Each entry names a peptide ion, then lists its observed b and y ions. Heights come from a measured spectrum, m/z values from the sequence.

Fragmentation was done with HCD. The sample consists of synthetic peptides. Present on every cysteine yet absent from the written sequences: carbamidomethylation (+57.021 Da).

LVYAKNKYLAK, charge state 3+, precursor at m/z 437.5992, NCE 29
147.113 140 y1
213.160 200 b2
218.150 140 y2
331.234 50 y3
368.721 10 y6(2+)
432.769 170 y7(2+)
468.287 260 y8(2+)
494.297 50 y4
549.819 999 y9(2+)
599.353 270 y10(2+)
622.392 20 y5
736.435 90 y6
864.530 60 y7
935.567 50 y8

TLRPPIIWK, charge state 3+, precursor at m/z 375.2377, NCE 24
147.113 110 y1
186.124 30 b3(2+)
215.139 70 b2
223.642 30 y3(2+)
234.650 140 b4(2+)
283.176 130 b5(2+)
328.710 20 y5(2+)
333.192 260 y2
339.719 20 b6(2+)
371.240 120 b3
377.237 50 y6(2+)
446.276 400 y3
455.287 969 y7(2+)
468.293 140 b4
511.829 999 y8(2+)
559.360 80 y4
656.413 50 y5
678.430 110 b6
753.466 50 y6
791.514 30 b7

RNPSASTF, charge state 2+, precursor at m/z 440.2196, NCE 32
166.086 999 y1
267.134 320 y2
271.151 250 b2
455.236 270 b4
526.273 739 b5
613.305 480 b6
714.353 390 b7

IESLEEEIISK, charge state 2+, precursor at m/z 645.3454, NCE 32
147.113 70 y1
234.145 310 y2
243.134 999 b2
330.166 310 b3
347.229 300 y3
443.250 30 b4
460.313 180 y4
480.766 10 y8(2+)
572.293 30 b5
589.356 140 y5
701.335 220 b6
718.398 260 y6
830.378 60 b7
847.441 430 y7
943.462 20 b8
960.525 160 y8
1047.557 939 y9
1176.599 240 y10

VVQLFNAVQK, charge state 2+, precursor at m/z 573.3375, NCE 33
147.113 160 y1
199.144 490 b2
275.171 380 y2
327.203 569 b3
353.698 70 y6(2+)
374.240 250 y3
440.287 40 b4
445.277 240 y4
474.269 30 y8(2+)
559.320 400 y5
706.388 999 y6
772.435 30 b7
819.472 919 y7
947.531 719 y8
1046.599 80 y9